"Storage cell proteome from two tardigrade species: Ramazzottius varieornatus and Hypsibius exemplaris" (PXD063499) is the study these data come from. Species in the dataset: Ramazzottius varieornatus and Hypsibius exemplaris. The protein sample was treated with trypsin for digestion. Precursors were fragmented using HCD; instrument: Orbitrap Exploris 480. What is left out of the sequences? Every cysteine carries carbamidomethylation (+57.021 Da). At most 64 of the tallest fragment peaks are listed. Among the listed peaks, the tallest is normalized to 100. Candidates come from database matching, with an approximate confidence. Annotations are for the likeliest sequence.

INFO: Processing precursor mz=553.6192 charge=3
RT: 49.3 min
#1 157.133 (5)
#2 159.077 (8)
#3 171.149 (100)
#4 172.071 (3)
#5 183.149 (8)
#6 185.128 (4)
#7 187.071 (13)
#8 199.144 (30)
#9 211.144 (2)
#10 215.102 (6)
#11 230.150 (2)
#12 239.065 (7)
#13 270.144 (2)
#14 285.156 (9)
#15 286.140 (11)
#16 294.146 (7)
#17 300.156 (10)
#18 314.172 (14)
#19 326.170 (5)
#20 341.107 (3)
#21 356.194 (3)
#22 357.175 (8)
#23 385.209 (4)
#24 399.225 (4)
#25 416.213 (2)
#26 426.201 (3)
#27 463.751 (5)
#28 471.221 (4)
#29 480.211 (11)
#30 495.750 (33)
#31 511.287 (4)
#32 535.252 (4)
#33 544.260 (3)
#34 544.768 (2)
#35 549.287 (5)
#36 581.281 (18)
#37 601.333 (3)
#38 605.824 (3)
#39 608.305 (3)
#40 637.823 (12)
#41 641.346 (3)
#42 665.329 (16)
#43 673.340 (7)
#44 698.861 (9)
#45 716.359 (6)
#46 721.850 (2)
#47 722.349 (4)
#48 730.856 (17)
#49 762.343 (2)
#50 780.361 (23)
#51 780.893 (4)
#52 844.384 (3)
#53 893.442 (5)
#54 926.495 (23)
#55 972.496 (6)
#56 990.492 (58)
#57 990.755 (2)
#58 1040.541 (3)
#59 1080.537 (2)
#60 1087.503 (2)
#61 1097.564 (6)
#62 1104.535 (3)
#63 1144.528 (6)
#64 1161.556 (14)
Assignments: a2 (171.149) | y9 (990.492) | y9 2+ (495.750) | b2 (199.144) | y7 (780.361) | y9-CH4SO (926.495) | y11 2+ (581.281) | y14 2+ (730.856) | y6 (665.329) | b3 (314.172) | y11 (1161.556) | internal DA (187.071) | y12 2+ (637.823) | internal VDA (286.140) | y4 (480.211) | internal DAL (300.156) | y14-CH4SO 2+ (698.861) | internal LGN (285.156) | internal PI-CO (183.149) | internal DA-CO (159.077) | internal DALG (357.175) | y2 (294.146) | y13 2+ (673.340) | y7-CH4SO (716.359) | y11-NH3 (1144.528) | y11-CH4SO (1097.564) | internal VD (215.102) | internal PID (326.170) | y8 (893.442) | internal AL-CO (157.133) | y9-CH4SO 2+ (463.751) | y11-CH4SO 2+ (549.287) | b4 (385.209) | y14-NH3 2+ (722.349) | internal AL (185.128) | internal PIDGK (511.287) | internal VDAL (399.225) | y10 (1104.535) | y12-CH4SO 2+ (605.824) | internal GN (172.071) | y5 (608.305) | y10-NH3 2+ (544.260) | y6-CH4SO (601.333) | y13-CH4SO 2+ (641.346) | internal ALGN (356.194) | y10-CH4SO (1040.541) | y7-H2O (762.343) | y4-CH4SO (416.213) | y2-CH4SO (230.150) | y10-NH3 (1087.503) | y14-H2O 2+ (721.850) | internal PI (211.144)
Best hit: VVDALGNPIDGKGEM[Oxidation]K
Probability correct: 0.99
Other contenders: none
Theoretical neutral mass: 1657.8345 Da
Precursor mass error: +0.8 ppm
Explained intensity: 93%
Backbone bonds with an ion: 12 of 15
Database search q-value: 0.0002
From protein: ATP synthase subunit alpha (RvY_01714-1, A0A1D1UHH3)
Residues: 153-168
Organism: Ramazzottius varieornatus
Precursor neutral mass: 1657.836 Da
Stretches of unproven order: G13-E14, M15-K16